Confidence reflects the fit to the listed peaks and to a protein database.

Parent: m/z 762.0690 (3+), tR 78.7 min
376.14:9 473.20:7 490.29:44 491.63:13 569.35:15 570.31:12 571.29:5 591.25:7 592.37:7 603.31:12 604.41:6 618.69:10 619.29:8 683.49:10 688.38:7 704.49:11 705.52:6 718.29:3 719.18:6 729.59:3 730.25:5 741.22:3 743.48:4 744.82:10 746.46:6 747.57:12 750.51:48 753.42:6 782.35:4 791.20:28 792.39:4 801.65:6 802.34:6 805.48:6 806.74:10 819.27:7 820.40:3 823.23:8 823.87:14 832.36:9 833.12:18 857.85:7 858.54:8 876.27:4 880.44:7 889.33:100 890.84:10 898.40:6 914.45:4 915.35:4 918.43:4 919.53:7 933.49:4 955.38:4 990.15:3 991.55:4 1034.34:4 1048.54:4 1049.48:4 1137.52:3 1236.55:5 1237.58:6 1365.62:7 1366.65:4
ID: [+229.1629]-SGGAWMGNFVEQSTLNK[+229.1629] - confident, 99%
Mods: a TMT 6/10/11-plex tag on the N-terminus and a TMT 6/10/11-plex tag on K17; Calculated mass: 2283.1723 Da; Error: +5.6 ppm; Share of listed intensity explained: 52%; Backbone bonds with an ion: 11 of 16; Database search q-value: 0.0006; Source protein: Dipeptidyl carboxypeptidase (dcp, P24171); Measured neutral mass: 2283.185 Da
Fragment annotation:
y1: 376.14
y2-17: 473.20
y2: 490.29
b9(2+): 569.35
y3: 603.31
y3 isotope: 604.41
b10(2+): 618.69
b11(2+): 683.49
b5: 688.38
y4: 704.49
y4 isotope: 705.52
b12(2+): 747.57
b13(2+) or y5: 791.20
b6: 819.27
b6 isotope: 820.40
b14-18(2+): 832.36
b7: 876.27
b15-18(2+): 889.33
y6: 919.53
y7: 1048.54
b9: 1137.52
b10: 1236.55
b11: 1365.62
b11 isotope: 1366.65

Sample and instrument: This one is from Escherichia coli. Experimental condition: strain: DH5-alpha; material: cell lysate digest; medium: LB broth. Peptides were produced with trypsin as the protease. Peptides were fragmented with CID and the spectra were recorded on Orbitrap Fusion. Fragments were measured at unit resolution, so match them within 0.5 m/z.